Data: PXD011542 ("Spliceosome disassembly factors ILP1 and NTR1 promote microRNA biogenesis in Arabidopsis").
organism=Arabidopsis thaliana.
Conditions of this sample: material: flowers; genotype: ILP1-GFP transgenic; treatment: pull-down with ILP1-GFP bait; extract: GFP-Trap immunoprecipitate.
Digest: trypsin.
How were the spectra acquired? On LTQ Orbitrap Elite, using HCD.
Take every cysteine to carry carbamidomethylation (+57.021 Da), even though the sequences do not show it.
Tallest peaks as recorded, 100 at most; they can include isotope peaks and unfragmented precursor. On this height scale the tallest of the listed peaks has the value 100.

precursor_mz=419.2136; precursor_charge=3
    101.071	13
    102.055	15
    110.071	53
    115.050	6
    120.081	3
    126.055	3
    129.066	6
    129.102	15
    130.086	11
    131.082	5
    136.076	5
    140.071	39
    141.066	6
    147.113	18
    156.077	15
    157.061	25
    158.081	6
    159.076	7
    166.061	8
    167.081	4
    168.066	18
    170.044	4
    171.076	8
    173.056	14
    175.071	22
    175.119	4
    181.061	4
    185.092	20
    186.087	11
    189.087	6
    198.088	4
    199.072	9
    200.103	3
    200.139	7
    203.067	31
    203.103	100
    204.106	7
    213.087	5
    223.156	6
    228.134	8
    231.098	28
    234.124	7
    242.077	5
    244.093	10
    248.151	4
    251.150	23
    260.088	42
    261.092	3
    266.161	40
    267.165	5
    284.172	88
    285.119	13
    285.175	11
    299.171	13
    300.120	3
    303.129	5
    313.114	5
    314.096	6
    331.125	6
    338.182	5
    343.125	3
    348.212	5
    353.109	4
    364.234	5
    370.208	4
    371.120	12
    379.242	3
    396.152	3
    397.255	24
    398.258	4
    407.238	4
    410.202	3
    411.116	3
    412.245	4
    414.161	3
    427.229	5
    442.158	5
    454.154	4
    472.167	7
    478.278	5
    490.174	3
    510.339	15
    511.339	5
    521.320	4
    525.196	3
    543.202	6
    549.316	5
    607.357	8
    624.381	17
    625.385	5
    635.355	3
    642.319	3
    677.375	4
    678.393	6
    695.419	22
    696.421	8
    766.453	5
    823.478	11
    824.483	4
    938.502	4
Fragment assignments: y1 +K (147.113) | y2 +H (284.172) | y3 +I (397.255) | y4 +L (510.339) | y5 +N (624.381) | y6 +A (695.419) | y6 2+ (348.212) | y7 +A (766.453) | y8 +G (823.478) | y8 2+ (412.245) | y9 +D (938.502) | b2 +TE (231.098) | b5 +SDG (490.174) | y1-H2O (129.102) | y1-NH3 (130.086) | y2-H2O (266.161) | y3-H2O (379.242) | y5-NH3 (607.357) | y6-NH3 (678.393) | b2-H2O (213.087) | b3-H2O (300.120) | b5-H2O (472.167) | b6-H2O (543.202) | a2 (203.103) | int GA-CO (101.071) | int GA (129.066) | int DG (173.056) | int SD-CO (175.071) | int AN (186.087) | int GAA (200.103) | int NL-CO (200.139) | int SD (203.067) | int IH-CO (223.156) | int NL (228.134) | int SDG-H2O (242.077) | int DGA (244.093) | int IH (251.150) | int SDG (260.088) | int ANL (299.171) | int SDGA (331.125) | int LIH (364.234) | int AANL (370.208) | int NLIH (478.278) | imm(E) (102.055) | imm(H) (110.071) | a2 iso1 (204.106) | int SDG iso1 (261.092) | y2-H2O iso1 (267.165) | y2 iso1 (285.175) | y3 iso1 (398.258) | y4 iso1 (511.339) | y5 iso1 (625.385) | y6 iso1 (696.421) | y8 iso1 (824.483)
First choice: TESDGAANLIHK, firm
Elemental formula: C52H86N16O20; Neutral mass: 1254.619 Da; Residues whose order the peaks leave open: T1-E2